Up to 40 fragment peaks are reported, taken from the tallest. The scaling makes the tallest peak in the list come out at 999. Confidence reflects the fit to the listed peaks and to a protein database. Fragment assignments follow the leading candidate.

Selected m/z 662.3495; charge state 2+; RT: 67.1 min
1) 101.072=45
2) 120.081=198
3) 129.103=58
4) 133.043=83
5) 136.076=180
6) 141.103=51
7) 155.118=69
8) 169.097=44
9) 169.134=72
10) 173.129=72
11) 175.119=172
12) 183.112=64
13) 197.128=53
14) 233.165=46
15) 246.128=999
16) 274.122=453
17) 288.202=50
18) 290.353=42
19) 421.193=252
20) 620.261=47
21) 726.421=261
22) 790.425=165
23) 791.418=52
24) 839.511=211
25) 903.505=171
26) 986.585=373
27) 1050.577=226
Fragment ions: y1 +R at 175.119, y2 +L at 288.202, y6 at 790.425, y7 +L at 903.505, y8 +F at 1050.577, b2 +C[Carbamidomethyl]L at 274.122, b3 +F at 421.193, y7-CH4SO at 839.511, y8-CH4SO at 986.585, a1 at 133.043, a2 at 246.128, immonium Q at 101.072, immonium F at 120.081
Likeliest peptide: C[Carbamidomethyl]LFLQM[Oxidation]NLLR
Estimated confidence: 99%
Mods: carbamidomethylation on C1 and oxidation on M6
Molecular formula: C58H98N16O15S2
Theoretical neutral mass: 1322.6839 Da
Mass error: +0.4 ppm
Organism: Homo sapiens
Precursor neutral mass: 1322.684 Da
Residues the ladder does not order: C1-L2, Q5-L8

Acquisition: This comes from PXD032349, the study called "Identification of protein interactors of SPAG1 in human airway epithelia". Taxonomy: Homo sapiens. Proteolysis was carried out with trypsin. Peptides were fragmented with HCD and the spectra were recorded on Q Exactive HF.